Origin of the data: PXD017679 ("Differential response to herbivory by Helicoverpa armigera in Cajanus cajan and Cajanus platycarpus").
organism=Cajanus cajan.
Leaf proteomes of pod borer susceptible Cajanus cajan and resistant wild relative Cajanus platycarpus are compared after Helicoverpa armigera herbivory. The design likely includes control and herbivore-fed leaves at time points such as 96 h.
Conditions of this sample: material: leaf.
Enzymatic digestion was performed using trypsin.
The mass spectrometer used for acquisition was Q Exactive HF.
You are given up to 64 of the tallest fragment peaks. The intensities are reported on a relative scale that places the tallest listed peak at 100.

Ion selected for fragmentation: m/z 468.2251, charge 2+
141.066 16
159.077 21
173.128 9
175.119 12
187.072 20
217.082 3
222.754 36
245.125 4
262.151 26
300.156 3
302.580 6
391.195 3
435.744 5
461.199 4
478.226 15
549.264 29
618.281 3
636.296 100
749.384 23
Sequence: GEISASESR (prob. 0.99)
PTMs: none
Chemical formula: C36H62N12O17
Intensity explained: 79%
Bonds covered: 7 of 8
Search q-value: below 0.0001
Stretches of unproven order: G1-E2
Labelled peaks: {"175.119": "y(1)", "262.151": "y(2)", "391.195": "y(3)", "478.226": "y(4)", "549.264": "y(5)", "636.296": "y(6)", "749.384": "y(7)", "187.072": "b(2)", "300.156": "b(3)", "245.125": "y(2)-17", "461.199": "y(4)-17", "618.281": "y(6)-18", "159.077": "a(2)", "217.082": "int. SE"}